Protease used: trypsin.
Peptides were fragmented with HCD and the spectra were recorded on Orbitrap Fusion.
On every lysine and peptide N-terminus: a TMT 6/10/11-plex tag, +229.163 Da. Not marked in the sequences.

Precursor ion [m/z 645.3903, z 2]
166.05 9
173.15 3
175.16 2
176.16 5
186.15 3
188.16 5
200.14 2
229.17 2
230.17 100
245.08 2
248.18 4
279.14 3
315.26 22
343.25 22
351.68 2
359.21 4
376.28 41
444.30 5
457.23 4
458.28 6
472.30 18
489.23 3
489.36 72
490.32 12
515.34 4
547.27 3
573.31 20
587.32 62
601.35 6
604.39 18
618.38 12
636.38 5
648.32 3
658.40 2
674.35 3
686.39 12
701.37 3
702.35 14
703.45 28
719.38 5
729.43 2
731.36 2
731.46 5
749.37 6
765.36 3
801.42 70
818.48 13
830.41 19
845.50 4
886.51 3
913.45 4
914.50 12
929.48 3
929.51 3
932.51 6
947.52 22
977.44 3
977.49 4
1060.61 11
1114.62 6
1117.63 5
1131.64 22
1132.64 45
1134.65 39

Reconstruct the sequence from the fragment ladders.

At charge 2+, a precursor m/z of 645.3903 gives a neutral mass of 1288.766 Da.

From the C-terminus, the y series, with water plus one proton (19.018) as its origin:
y1 376.28: +357.26 = K(+229.16)
y2 489.36: +113.08 = L/I
y3 604.39: +115.03 = D
y4 703.45: +99.06 = V
y5 818.48: +115.03 = D
y6 947.52: +129.04 = E
Whole peptide (MH+) minus the last y ion: 342.25 = L/I with the terminal +229.16

Reading the b ions from the N-terminus, with a proton (1.007) as the start:
b1 343.25: +342.24 = L/I with the terminal +229.16
b2 472.30: +129.05 = E
b3 587.32: +115.02 = D
b4 686.39: +99.07 = V
b5 801.42: +115.03 = D
b6 914.50: +113.08 = L/I
From the final b ion to the whole peptide (MH+ minus water): 357.26 = K(+229.16)

The matched peptide is IEDVDLK, calculated mass 1288.764 Da. Telling L from I takes more than these masses.

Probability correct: 0.99
Interpreted peaks: whole tag at 230.17; internal ED at 245.08; a1 at 315.26; b1 at 343.25; y1 at 376.28; a2 at 444.30; b2 at 472.30; y2 at 489.36; b3 at 587.32; y3 at 604.39; parent-H2O²⁺ at 636.38; a4 at 658.40; b4 at 686.39; y4 at 703.45; b5 at 801.42; y5 at 818.48; a6 at 886.51; b6 at 914.50; y6-H2O at 929.51; y6 at 947.52